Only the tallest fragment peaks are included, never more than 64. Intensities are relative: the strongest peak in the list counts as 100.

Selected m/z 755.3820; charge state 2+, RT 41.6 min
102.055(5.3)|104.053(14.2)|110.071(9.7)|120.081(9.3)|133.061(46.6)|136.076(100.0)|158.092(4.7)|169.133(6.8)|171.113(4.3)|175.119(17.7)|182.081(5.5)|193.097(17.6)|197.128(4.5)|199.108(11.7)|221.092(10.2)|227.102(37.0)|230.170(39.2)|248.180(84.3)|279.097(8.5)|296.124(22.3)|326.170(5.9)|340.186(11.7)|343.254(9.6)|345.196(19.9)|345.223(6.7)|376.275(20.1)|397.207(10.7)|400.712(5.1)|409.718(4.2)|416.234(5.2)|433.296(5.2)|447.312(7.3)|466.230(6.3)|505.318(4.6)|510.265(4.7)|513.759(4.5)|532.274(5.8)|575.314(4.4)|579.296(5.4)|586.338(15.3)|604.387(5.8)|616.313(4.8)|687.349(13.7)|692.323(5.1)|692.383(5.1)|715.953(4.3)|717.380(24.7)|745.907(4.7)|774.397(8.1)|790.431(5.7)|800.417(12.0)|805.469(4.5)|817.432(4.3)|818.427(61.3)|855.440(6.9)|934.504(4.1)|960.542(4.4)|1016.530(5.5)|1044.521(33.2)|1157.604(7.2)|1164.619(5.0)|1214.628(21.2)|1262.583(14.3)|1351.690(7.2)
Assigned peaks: 133.06 -> y1 +N, 296.12 -> y2 +Y, 466.23 -> y4 +LG, 692.32 -> y6 +PE, 343.25 -> b1 +(+229.16)-I, 586.34 -> b3 +NE, 717.38 -> b4 +M, 818.43 -> b5 +T, 1044.52 -> b7 +PE, 1157.60 -> b8 +L, 1214.63 -> b9 +G, 279.10 -> y2-NH3, 800.42 -> b5-H2O, 790.43 -> a5, 1016.53 -> a7, 171.11 -> internal LG, 193.10 -> internal GY-CO, 199.11 -> internal TP, 221.09 -> internal GY, 227.10 -> internal PE, 340.19 -> internal PEL, 397.21 -> internal PELG, 102.06 -> imm(E), 104.05 -> imm(M), 136.08 -> imm(Y), 230.17 -> intact tag
Likeliest peptide: (+229.16)-INEMTPELGYN
Conf.: 90%
PTMs: a TMT 6/10/11-plex tag on the N-terminus; Formula: C63[13C]4H105N14[15N]O22S; Neutral mass: 1508.749 Da; Termini: one end was not made by the enzyme; Order not fixed by the main ion series: N2-E3, P6-E7

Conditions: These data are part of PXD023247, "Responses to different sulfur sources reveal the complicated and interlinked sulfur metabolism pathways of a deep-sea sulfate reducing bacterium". The specimen is from Oceanidesulfovibrio marinus. Sample conditions: run type: fraction series; strain: CS1; material: cells. The digestion used trypsin. Run on Q Exactive Plus, fragmented with HCD.